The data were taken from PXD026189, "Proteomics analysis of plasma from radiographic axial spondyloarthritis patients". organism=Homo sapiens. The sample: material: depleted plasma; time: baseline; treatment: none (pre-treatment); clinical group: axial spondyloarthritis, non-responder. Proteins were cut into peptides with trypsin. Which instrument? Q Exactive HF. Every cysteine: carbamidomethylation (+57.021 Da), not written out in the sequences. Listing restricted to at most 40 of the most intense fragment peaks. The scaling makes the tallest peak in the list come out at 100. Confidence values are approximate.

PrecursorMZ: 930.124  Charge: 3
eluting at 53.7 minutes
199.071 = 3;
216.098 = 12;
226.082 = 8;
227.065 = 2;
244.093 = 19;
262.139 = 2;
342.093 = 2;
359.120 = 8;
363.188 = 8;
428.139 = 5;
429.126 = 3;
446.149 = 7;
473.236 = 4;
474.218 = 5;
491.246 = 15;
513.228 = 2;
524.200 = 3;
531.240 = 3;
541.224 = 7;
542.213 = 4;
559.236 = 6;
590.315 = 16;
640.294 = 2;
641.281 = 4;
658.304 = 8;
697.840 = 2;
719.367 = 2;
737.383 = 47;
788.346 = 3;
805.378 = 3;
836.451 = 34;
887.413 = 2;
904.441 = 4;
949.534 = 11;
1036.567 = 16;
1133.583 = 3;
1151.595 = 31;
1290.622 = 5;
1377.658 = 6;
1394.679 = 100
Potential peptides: unknown